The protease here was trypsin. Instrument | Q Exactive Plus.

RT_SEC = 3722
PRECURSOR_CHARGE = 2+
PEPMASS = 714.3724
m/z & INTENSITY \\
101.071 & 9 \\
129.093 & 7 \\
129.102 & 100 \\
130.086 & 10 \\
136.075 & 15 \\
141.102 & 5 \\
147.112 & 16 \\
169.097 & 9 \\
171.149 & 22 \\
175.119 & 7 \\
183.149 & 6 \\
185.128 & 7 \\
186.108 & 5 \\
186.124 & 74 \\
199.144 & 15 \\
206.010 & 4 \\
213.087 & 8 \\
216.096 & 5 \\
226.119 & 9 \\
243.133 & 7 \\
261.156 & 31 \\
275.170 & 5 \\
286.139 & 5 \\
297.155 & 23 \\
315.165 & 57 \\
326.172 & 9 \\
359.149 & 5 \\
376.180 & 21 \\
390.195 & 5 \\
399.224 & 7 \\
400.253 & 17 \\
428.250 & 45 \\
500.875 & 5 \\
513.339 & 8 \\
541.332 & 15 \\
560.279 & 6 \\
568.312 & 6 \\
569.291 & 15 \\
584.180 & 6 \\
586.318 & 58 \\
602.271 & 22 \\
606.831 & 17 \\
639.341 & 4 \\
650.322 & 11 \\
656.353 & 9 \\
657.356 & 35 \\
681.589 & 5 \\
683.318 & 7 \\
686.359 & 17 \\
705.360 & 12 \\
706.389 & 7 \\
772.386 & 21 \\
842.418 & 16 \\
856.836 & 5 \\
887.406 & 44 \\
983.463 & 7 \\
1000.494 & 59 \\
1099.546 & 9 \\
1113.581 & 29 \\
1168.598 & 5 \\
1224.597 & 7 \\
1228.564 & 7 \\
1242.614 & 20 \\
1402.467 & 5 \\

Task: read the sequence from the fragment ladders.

A neutral mass of 1426.730 Da follows from the precursor at m/z 714.3724 with charge 2+.

Here is the y series, read from the C-terminus and starting from water plus a proton (19.018):
y1 147.112: +128.094 = K
y2 261.156: +114.044 = N
y3 376.180: +115.024 = D
y5 586.318: +210.138 = possibly L/I + P (order not shown)
y6 657.356: +71.038 = A
y7 772.386: +115.030 = D
y8 887.406: +115.020 = D
y9 1000.494: +113.088 = L/I
y10 1113.581: +113.087 = L/I
y11 1242.614: +129.033 = E
What remains between the final y ion and the whole peptide (MH+)? 185.12 = possibly G + K (order not shown)

b series, reading in from the N-terminus, initial value a proton (1.007):
b2 186.124: +185.117 = possibly G + K (order not shown)
b3 315.165: +129.041 = E
b4 428.250: +113.085 = L/I
b5 541.332: +113.082 = L/I
b6 656.353: +115.021 = D
b 842.418: +186.065 = possibly W, or A + D, or E + G (order not shown)

So far the sequence reads [gap 185.117]ELLDDA[gap 210.138]DNK, with masses in place of the unread parts. Any L could be I.

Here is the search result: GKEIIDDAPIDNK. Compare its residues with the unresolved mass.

Gap 185.117 -> GK (185.116)
Gap 210.138 -> PI (210.137)
Calculated mass 1426.730 Da; observed 1426.730 Da.

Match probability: 99%
Interpreted peaks: 129.102 -> y1-H2O, 186.124 -> b2, 1000.494 -> y9, 586.318 -> y5, 315.165 -> b3, 428.250 -> b4, 887.406 -> y8, 657.356 -> y6, 261.156 -> y2, 1113.581 -> y10, 297.155 -> b3-H2O, 772.386 -> y7, 376.180 -> y3, 1242.614 -> y11, 400.253 -> a4, 147.112 -> y1, 842.418 -> b8, 541.332 -> b5, 569.291 -> y5-NH3, 705.360 -> prec-H2O^2, 130.086 -> y1-NH3, 656.353 -> b6, 326.172 -> int PID, 169.097 -> b2-NH3, 513.339 -> a5, 983.463 -> y9-NH3, 243.133 -> int EI, 1224.597 -> y11-H2O, 568.312 -> y5-H2O, 359.149 -> y3-NH3, 639.341 -> b6-NH3